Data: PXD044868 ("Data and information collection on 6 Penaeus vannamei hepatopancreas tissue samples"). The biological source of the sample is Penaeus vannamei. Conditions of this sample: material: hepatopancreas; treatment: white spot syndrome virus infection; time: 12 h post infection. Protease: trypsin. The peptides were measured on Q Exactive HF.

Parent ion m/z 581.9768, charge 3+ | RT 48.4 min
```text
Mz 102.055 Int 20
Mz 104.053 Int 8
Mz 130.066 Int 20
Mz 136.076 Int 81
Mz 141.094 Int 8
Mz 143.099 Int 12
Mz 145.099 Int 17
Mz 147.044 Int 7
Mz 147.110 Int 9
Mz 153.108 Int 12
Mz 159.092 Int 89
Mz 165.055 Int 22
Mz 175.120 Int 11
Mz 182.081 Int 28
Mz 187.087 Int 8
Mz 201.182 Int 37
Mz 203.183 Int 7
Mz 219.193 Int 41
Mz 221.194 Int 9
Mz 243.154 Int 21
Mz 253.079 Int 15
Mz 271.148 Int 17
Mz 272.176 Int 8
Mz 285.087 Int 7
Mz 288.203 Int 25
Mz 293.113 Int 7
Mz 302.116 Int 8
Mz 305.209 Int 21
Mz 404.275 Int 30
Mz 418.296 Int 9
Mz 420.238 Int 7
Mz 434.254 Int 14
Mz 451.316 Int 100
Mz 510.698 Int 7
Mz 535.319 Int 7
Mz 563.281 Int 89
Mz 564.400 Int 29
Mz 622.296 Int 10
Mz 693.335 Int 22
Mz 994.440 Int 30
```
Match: [iTRAQ8plex]-DDSAWDWIK[iTRAQ8plex]
Chance of being right: 99%
Modified residues: an iTRAQ 8-plex tag on the N-terminus and an iTRAQ 8-plex tag on K9; Chemical formula: C66[13C]14H118N18[15N]2O23; Precursor error: -0.2 ppm; Matched intensity: 33%; Observed mass: 1742.909 Da; Residues the ladder does not order: D2-S3, W5-D6
Peaks accounted for: 451.316 (y1), 159.092 (Imm-W), 994.440 (b6), 564.400 (y2), 693.335 (b4), 305.209 (cleaved tag), 622.296 (b3), 420.238 (b1)